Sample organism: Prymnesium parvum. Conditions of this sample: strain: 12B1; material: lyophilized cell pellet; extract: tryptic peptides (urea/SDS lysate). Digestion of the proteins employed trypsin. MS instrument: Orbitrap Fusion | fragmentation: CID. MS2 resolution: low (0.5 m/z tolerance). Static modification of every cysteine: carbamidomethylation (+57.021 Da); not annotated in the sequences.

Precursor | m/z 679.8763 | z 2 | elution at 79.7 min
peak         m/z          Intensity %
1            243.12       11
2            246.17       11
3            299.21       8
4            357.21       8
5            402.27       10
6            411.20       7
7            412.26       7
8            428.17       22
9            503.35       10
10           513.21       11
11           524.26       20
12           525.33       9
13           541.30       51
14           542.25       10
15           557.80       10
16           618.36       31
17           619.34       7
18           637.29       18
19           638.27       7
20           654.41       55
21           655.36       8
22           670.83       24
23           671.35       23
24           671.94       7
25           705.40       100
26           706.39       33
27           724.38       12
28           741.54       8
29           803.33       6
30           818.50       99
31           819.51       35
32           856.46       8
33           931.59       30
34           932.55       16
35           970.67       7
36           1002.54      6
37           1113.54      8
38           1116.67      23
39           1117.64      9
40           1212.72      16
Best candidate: LENALLSDTGVVK
Certainty: 0.99
Also possible: none
Mods: none
Chemical formula: C59H103N15O21
Theoretical neutral mass: 1357.7453 Da
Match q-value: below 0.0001
Species: Prymnesium parvum
Neutral mass: 1357.738 Da
Explained peaks: 246.17 [y2] | 402.27 [y4] | 503.35 [y5] | 618.36 [y6] | 705.40 [y7] | 818.50 [y8] | 931.59 [y9] | 1002.54 [y10] | 1116.67 [y11] | 243.12 [b2] | 357.21 [b3] | 428.17 [b4] | 541.30 [b5] | 654.41 [b6] | 741.54 [b7] | 856.46 [b8] | 1113.54 [b11] | 1212.72 [b12] | 411.20 [b4-NH3] | 524.26 [b5-NH3] | 637.29 [b6-NH3] | 724.38 [b7-NH3] | 670.83 [p-H2O^2] | 525.33 [b5-NH3 iso1] | 542.25 [b5 iso1] | 619.34 [y6 iso1] | 638.27 [b6-NH3 iso1] | 655.36 [b6 iso1] | 706.39 [y7 iso1] | 819.51 [y8 iso1] | 932.55 [y9 iso1] | 1117.64 [y11 iso1]